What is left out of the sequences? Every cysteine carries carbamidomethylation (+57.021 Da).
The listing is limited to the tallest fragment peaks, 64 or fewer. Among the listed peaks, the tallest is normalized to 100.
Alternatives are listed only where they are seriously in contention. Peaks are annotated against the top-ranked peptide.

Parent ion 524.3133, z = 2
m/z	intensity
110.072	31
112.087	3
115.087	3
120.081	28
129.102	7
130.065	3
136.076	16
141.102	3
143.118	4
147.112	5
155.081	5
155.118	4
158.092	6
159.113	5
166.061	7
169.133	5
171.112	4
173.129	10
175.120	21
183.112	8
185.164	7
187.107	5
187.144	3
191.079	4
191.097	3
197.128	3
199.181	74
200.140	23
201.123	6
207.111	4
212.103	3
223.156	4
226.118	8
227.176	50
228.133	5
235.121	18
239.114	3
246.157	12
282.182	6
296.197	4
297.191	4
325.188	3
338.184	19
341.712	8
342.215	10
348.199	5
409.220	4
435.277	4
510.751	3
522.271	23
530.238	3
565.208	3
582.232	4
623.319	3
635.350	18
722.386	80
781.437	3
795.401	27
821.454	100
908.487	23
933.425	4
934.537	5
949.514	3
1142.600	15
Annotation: y(1) (175.12), y(2) (246.16), y(4) (522.27), y(5) (635.35), y(6) (722.39), y(7) (821.45), y(8) (934.54), b(2) (227.18), y(1)-17 (158.09), a(2) (199.18), internal-VS-28 (159.11), internal-SL-28 (173.13), internal-SL-18 (183.11), internal-VS (187.11), internal-SL (201.12), immonium R-17 (112.09), immonium F (120.08)
First choice: LLVSLFEAR
How sure: confident
PTMs: none | Backbone bonds with an ion: 7 of 8 | Observed mass: 1046.612 Da

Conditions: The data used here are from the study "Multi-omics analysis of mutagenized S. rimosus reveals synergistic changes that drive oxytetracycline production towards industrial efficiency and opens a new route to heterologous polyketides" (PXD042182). The sample material stems from Streptomyces rimosus subsp. rimosus. Recorded for this sample: material: cells. The sample was digested using trypsin. Spectrometer: Q Exactive HF. Fragments with a clear isotope pattern were recalculated as singly charged ions.